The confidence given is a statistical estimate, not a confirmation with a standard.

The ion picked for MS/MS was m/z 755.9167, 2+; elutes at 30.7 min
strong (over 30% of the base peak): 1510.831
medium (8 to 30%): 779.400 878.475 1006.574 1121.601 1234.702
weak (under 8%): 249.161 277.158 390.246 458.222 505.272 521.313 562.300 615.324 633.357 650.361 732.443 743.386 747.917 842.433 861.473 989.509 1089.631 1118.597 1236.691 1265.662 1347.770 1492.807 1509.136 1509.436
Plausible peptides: {"YILDKVEEGAFVK": "99%"}
Mods: none | Molecular formula: C71H111N15O21 | Precursor error: +7.2 ppm | Intensity explained: 90% | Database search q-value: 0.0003 | Protein match: Differentially expressed in FDCP 6 (Def6, Q8C2K1) | Residues: 75-87 | Species: Mus musculus | Precursor neutral mass: 1509.819 Da
Peak identities: 249.161 [a2], 277.158 [b2], 390.246 [b3], 505.272 [b4], 521.313 [y5], 650.361 [y6], 732.443 [b6], 779.400 [y7], 861.473 [b7], 878.475 [y8], 1006.574 [y9], 1118.597 [b10], 1121.601 [y10], 1234.702 [y11], 1265.662 [b11], 1347.770 [y12], 1510.831 [p]

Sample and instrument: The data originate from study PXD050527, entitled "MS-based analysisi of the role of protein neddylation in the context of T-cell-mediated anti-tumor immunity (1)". Organism(s): Mus musculus. Sample details: extract: SDS-PAGE lane, in-gel tryptic digest. Enzyme: trypsin. The measurements were made on timsTOF Pro.